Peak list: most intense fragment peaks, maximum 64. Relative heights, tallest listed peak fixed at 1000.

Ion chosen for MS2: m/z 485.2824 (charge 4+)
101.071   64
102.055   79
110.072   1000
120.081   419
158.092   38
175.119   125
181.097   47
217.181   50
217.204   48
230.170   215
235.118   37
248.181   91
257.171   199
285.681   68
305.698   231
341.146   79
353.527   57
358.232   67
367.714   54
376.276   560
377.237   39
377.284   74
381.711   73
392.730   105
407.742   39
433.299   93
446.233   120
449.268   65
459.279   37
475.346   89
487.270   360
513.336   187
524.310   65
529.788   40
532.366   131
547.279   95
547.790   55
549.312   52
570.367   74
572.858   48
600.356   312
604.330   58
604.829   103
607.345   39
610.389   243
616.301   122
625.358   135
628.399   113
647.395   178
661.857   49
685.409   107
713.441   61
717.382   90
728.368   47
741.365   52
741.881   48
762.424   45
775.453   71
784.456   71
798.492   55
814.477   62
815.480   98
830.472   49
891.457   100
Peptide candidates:
* (tmt)-QELIQAEIHN(deam)GVK(tmt) (0.99)
Calculated mass: 1937.0988 Da; Precursor mass error: +0.9 ppm; Explained intensity: 47%; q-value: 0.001; Protein match: Aminoacyl tRNA synthetase complex-interacting multifunctional protein 1 (Aimp1, Q4G079); Organism: Rattus norvegicus; Neutral mass: 1937.100 Da; Residues the ladder does not order: A6-E7
Marked peaks: 110.072 -> imm. H, 376.276 -> y1, 487.270 -> b2, 600.356 -> b3, 230.170 -> intact tag, 647.395 -> y4, 532.366 -> y3, 392.730 -> y5++, 604.829 -> y9-NH3++, 475.346 -> y2, 102.055 -> imm. E, 784.456 -> y5, 358.232 -> b1, 449.268 -> y6++, 101.071 -> imm. Q, 713.441 -> b4, 604.330 -> y9-H2O++, 549.312 -> y8++, 459.279 -> a2

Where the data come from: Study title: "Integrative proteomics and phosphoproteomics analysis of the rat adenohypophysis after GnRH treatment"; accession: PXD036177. Origin (species): Rattus norvegicus. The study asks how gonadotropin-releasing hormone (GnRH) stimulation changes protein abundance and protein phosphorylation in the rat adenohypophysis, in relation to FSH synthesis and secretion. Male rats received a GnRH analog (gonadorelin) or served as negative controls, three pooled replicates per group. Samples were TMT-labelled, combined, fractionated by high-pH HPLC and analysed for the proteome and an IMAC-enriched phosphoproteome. Sample conditions: material: adenohypophysis; multiplexed conditions: negative control and GnRH (gonadorelin) treated. Digestion enzyme: trypsin. Instrument: Q Exactive HF; fragmentation: HCD.